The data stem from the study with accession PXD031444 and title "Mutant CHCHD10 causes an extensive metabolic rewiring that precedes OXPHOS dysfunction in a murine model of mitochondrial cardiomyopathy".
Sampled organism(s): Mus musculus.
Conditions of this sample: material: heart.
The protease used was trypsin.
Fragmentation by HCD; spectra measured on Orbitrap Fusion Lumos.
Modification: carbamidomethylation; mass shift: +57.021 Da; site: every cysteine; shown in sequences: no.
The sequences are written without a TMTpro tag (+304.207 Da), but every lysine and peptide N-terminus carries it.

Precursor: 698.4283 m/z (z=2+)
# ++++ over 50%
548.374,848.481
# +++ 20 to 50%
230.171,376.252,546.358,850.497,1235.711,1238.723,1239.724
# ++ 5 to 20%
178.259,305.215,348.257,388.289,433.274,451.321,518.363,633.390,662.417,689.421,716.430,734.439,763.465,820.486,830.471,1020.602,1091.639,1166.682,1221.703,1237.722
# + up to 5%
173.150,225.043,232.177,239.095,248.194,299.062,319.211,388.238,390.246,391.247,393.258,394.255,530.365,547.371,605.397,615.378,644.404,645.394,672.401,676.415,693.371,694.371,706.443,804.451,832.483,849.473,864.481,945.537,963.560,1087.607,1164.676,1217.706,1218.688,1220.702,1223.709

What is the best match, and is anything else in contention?
AGISTNPK [almost certain, 99%]

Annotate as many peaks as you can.
548.37: y2
848.48: b6
376.25: b1
546.36: b3
850.50: y5
433.27: b2
662.42: y3
633.39: b4
1020.60: y7
305.22: intact tag
518.36: a3
734.44: b5
763.47: y4
451.32: y1
348.26: a1
820.49: a6
689.42: precursor-H2O++
830.47: b6-H2O
716.43: b5-H2O
645.39: y3-NH3
945.54: b7
706.44: a5
615.38: b4-H2O
644.40: y3-H2O
530.37: y2-H2O
832.48: y5-H2O
605.40: a4